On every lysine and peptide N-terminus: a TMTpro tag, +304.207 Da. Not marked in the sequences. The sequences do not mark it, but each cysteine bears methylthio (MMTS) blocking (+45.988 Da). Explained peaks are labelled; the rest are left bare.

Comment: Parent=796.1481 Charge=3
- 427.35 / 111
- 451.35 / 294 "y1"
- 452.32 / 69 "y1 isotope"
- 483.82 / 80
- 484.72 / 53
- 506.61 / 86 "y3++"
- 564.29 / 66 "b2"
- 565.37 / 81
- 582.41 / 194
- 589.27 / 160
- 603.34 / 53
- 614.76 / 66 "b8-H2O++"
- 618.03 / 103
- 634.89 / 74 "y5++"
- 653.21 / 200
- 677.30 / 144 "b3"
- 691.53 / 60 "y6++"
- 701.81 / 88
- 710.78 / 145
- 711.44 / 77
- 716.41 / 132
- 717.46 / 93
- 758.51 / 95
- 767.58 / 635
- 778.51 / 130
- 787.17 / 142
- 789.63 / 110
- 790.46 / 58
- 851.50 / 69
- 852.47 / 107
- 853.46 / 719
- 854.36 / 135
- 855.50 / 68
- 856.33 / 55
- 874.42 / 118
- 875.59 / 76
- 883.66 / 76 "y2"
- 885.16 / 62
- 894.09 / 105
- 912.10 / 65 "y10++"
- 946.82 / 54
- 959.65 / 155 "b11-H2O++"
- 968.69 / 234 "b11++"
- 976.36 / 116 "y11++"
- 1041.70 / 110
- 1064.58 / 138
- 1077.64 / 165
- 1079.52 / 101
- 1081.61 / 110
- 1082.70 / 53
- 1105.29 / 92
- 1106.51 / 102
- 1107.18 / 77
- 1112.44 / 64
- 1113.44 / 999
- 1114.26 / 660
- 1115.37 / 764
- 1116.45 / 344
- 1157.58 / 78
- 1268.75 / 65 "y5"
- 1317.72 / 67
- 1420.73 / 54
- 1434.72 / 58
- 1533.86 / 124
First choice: MQLLQSLQEQKK
Posterior probability: 0.90
Precursor mass error: -0.4 ppm
Share of listed intensity explained: 16%
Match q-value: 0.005
Species: Homo sapiens

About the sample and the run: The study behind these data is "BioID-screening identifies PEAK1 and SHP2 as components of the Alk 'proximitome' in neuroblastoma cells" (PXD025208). Sample source (organism): Homo sapiens. Streptavidin pull-down of biotinylated proteins, on-bead LysC/trypsin digestion, TMTpro 16-plex labelling, high-pH reversed-phase fractionation into 5 fractions; nanoLC C18 on Orbitrap Fusion Lumos, SPS-MS3 reporter quantitation. Recorded for this sample: strain: neuroblastoma cell line expressing inducible ALK-BirA*; material: cells; extract: streptavidin pull-down of biotinylated proteins. Protein digestion was performed with trypsin. Which instrument and fragmentation? Orbitrap Fusion Lumos and CID. Fragments were measured at unit resolution, so match them within 0.5 m/z.